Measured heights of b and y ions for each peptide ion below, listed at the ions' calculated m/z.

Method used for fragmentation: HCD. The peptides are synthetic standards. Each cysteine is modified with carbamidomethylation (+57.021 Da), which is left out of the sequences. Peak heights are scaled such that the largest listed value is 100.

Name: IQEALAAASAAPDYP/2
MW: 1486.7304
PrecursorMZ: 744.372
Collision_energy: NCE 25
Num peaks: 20
116.071 69 y1
242.150 11 b2
279.134 26 y2
371.193 8 b3
442.230 12 b4
491.214 100 y4
555.314 11 b5
562.251 18 y5
626.351 19 b6
697.388 29 b7
720.320 7 y7
768.425 31 b8
791.357 9 y8
855.457 9 b9
862.394 5 y9
926.494 16 b10
933.431 3 y10
997.531 49 b11
1209.611 6 b13
1372.674 6 b14

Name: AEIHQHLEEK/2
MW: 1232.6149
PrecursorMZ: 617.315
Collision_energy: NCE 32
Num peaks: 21
147.113 34 y1
201.087 52 b2
276.155 55 y2
358.677 9 b6(2+)
405.198 20 y3
451.230 25 b4
460.733 100 y7(2+)
479.741 27 b8(2+)
517.275 94 y8(2+)
518.282 21 y4
544.262 23 b9(2+)
579.289 41 b5
581.796 14 y9(2+)
655.341 49 y5
716.347 40 b6
783.400 45 y6
829.432 28 b7
920.458 67 y7
958.474 49 b8
1033.542 11 y8
1087.517 35 b9

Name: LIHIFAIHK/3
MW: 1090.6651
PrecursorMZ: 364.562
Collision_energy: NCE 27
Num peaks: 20
142.589 2 y2(2+)
147.113 25 y1
182.621 2 b3(2+)
199.132 3 y3(2+)
227.175 5 b2
234.650 1 y4(2+)
284.172 65 y2
308.184 2 y5(2+)
364.234 91 b3
364.726 3 y6(2+)
397.256 17 y3
433.256 100 y7(2+)
468.293 33 y4
477.318 18 b4
489.798 35 y8(2+)
615.361 53 y5
624.387 7 b5
695.424 18 b6
728.445 59 y6
865.504 3 y7

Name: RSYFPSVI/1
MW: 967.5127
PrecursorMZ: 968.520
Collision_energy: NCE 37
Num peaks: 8
231.170 38 y2
244.140 33 b2
318.202 10 y3
407.204 46 b3
415.255 100 y4
554.272 46 b4
738.357 28 b6
837.425 30 b7

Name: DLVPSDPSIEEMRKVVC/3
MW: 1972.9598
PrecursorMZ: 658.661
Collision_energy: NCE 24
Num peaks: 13
179.048 2 y1
229.118 33 b2
278.117 1 y2
328.187 12 b3
425.239 1 b4
674.342 9 y11(2+)
731.855 2 y12(2+)
775.371 3 y13(2+)
823.897 100 y14(2+)
873.432 5 y15(2+)
921.464 1 y7
1050.507 1 y8
1347.676 1 y11

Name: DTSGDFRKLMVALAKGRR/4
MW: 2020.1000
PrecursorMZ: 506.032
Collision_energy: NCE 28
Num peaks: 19
175.119 2 y1
217.082 11 b2
258.672 1 y4(2+)
361.135 1 b4
372.234 1 y10(3+)
386.251 1 y7(2+)
388.242 1 y3
435.785 2 y8(2+)
476.162 1 b5
501.305 5 y9(2+)
510.759 1 b9(2+)
515.989 16 y13(3+)
554.331 2 y14(3+)
557.848 1 y10(2+)
573.338 19 y15(3+)
602.349 100 y16(3+)
616.337 1 b17(3+)
621.895 1 y11(2+)
636.032 3 y17(3+)

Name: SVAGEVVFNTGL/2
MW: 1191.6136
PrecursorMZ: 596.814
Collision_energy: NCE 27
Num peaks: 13
132.102 77 y1
187.108 100 b2
189.123 81 y2
258.145 32 b3
290.171 65 y3
404.214 29 y4
444.209 36 b5
543.277 45 b6
551.282 47 y5
642.346 25 b7
650.351 41 y6
903.457 16 b9
1006.520 12 y10

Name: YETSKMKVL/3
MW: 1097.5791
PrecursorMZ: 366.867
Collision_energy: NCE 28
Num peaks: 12
132.102 100 y1
231.170 26 y2
293.113 28 b2
309.704 5 y5(2+)
353.220 12 y6(2+)
359.265 20 y3
403.744 40 y7(2+)
468.265 37 y8(2+)
490.306 21 y4
618.401 12 y5
705.433 16 y6
806.480 4 y7

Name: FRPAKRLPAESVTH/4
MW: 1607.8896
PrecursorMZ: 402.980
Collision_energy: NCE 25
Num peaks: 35
152.592 1 b2(2+)
156.077 63 y1
178.600 4 y3(2+)
222.116 20 y4(2+)
236.637 1 b4(2+)
252.826 1 b6(3+)
257.124 67 y2
286.637 1 y5(2+)
290.520 2 b7(3+)
300.684 1 b5(2+)
304.177 10 b2
322.871 13 b8(3+)
346.550 65 b9(3+)
356.193 33 y3
370.682 2 y7(2+)
378.735 10 b6(2+)
389.565 98 b10(3+)
403.563 7 y11(3+)
418.575 23 b11(3+)
435.277 12 b7(2+)
435.914 6 y12(3+)
443.225 100 y4
451.598 2 b12(3+)
472.267 3 b4
483.803 2 b8(2+)
485.281 6 b13(3+)
487.948 3 y13(3+)
519.322 86 b9(2+)
569.322 2 y10(2+)
572.267 23 y5
583.843 51 b10(2+)
604.841 2 y11(2+)
627.359 15 b11(2+)
643.305 3 y6
676.893 9 b12(2+)

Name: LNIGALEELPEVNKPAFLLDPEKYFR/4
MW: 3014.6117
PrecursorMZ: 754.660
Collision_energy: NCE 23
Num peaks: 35
175.119 1 y1
228.134 100 b2
243.129 2 y3(2+)
307.176 1 y4(2+)
341.218 24 b3
398.240 5 b4
420.224 9 y6(2+)
469.277 10 b5
477.738 1 y7(2+)
534.280 1 y8(2+)
582.361 4 b6
613.005 1 y15(3+)
688.370 18 y17(3+)
711.404 2 b7
726.065 7 y18(3+)
748.401 4 y12(2+)
769.079 12 y19(3+)
812.093 29 y20(3+)
839.441 3 y6
840.446 4 b8
844.463 1 b23(3+)
849.788 34 y21(3+)
869.470 2 y14(2+)
873.467 16 y22(3+)
892.474 73 y23(3+)
919.004 1 y15(2+)
930.169 38 y24(3+)
953.530 2 b9
968.183 6 y25(3+)
983.525 1 y16(2+)
1032.052 22 y17(2+)
1088.594 3 y18(2+)
1089.096 4 b20(2+)
1153.115 2 y19(2+)
1217.636 2 y20(2+)

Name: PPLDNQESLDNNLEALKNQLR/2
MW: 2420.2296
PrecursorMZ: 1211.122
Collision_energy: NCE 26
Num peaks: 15
175.119 29 y1
423.224 73 b4
530.305 14 y4
658.399 15 y5
665.325 8 b6
771.484 10 y6
794.368 33 b7
842.521 56 y7
971.563 13 y8
1000.014 78 y17(2+)
1109.511 100 b10
1114.069 25 y19(2+)
1162.596 55 y20(2+)
1312.733 91 y11
1427.760 12 y12

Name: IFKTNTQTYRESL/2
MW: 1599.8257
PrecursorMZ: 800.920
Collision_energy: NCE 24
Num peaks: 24
219.134 2 y2
261.160 15 b2
348.177 1 y3
389.255 12 b3
490.302 16 b4
504.278 11 y4
604.345 6 b5
627.336 9 b10(2+)
667.341 10 y5
670.844 100 y11(2+)
691.857 23 b11(2+)
705.393 4 b6
735.373 37 b12(2+)
744.378 64 y12(2+)
768.389 17 y6
833.452 7 b7
896.447 15 y7
934.499 3 b8
997.495 18 y8
1097.563 3 b9
1111.538 31 y9
1212.585 66 y10
1253.664 3 b10
1340.680 18 y11

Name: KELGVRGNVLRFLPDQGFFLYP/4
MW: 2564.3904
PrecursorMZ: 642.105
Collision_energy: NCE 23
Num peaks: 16
116.071 90 y1
279.134 28 y2
565.662 1 b15(3+)
608.348 1 b16(3+)
627.355 8 b17(3+)
676.378 47 b18(3+)
725.401 100 b19(3+)
741.949 4 b13(2+)
763.095 67 b20(3+)
817.450 22 b21(3+)
847.989 2 b15(2+)
912.018 1 b16(2+)
940.529 7 b17(2+)
1014.063 26 b18(2+)
1087.597 38 b19(2+)
1144.139 30 b20(2+)